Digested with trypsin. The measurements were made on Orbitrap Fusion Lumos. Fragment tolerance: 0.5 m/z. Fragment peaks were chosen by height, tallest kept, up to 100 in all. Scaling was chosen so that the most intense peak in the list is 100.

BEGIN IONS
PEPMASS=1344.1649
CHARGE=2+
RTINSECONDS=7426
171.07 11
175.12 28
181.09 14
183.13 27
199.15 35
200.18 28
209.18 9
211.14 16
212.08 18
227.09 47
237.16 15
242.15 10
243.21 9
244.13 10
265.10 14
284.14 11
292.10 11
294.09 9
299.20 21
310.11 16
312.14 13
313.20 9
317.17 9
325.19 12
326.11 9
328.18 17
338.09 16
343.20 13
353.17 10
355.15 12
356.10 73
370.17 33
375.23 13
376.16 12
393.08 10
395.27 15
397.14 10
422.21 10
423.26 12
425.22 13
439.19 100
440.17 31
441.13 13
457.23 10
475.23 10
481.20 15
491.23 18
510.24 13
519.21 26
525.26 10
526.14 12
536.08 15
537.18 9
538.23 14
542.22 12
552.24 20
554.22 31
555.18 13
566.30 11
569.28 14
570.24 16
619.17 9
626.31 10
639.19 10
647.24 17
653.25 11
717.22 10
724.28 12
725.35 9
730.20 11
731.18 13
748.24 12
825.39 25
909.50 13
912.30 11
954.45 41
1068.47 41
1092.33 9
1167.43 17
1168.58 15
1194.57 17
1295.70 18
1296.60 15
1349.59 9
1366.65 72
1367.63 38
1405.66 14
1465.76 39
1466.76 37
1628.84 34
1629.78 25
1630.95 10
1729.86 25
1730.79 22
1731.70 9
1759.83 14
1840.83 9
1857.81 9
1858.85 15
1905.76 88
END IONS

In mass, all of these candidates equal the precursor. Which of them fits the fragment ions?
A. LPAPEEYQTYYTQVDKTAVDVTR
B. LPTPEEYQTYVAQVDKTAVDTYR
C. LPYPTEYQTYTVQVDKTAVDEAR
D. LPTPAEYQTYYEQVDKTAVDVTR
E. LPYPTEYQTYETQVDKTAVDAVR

Option B, LPTPEEYQTYVAQVDKTAVDTYR. Ion types: b and y; matched: 5 for A, 18 for B, 4 for C, 4 for D and 4 for E.

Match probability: 99%
Fragment assignments:
* 175.12 = y_1
* 183.13 = a_2
* 211.14 = b_2
* 284.14 = a_3
* 294.09 = b_3-H2O
* 312.14 = b_3
* 338.09 = y_2
* 422.21 = y_3-NH3
* 439.19 = y_3
* 440.17 = y_3 iso1
* 510.24 = a_5
* 538.23 = b_5
* 554.22 = y_4
* 555.18 = y_4 iso1
* 653.25 = y_5
* 724.28 = y_6
* 825.39 = y_7
* 1068.47 = y_9
* 1167.43 = y_10
* 1168.58 = y_10 iso1
* 1194.57 = a_10
* 1295.70 = y_11
* 1296.60 = y_11 iso1
* 1366.65 = y_12
* 1367.63 = y_12 iso1
* 1465.76 = y_13
* 1466.76 = y_13 iso1
* 1628.84 = y_14
* 1629.78 = y_14 iso1
* 1729.86 = y_15
* 1730.79 = y_15 iso1
* 1857.81 = y_16